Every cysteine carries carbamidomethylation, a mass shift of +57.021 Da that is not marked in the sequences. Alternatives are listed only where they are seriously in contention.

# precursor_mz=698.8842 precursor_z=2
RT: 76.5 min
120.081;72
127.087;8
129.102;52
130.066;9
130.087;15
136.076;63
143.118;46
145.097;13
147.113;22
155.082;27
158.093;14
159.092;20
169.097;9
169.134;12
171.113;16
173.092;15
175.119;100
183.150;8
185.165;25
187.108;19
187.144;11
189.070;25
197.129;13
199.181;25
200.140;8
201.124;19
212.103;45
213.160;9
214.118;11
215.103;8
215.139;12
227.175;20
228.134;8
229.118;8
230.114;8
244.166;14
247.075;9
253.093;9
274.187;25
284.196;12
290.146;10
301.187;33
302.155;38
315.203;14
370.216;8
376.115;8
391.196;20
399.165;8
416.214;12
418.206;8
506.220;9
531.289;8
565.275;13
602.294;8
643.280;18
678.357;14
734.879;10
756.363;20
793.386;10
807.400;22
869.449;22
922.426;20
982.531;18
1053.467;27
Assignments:
175.12  y1 +R
290.15  y2 +D
391.20  y3 +T
506.22  y4 +D
643.28  y5 +H
756.36  y6 +L
869.45  y7 +L
982.53  y8 +L
189.07  b2 +MG
302.16  b3 +L
158.09  y1-NH3
284.20  internal-GLL
Sequence: MGLLLLLHDTDR
Chance of being right: 99%
Modified residues: none | Elemental formula: C61H105N17O18S | Calculated mass: 1395.7544 Da | Intensity explained: 25% | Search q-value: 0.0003 | Precursor neutral mass: 1395.754 Da

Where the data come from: Digestion enzyme: trypsin. Spectra were recorded on Q Exactive using HCD fragmentation.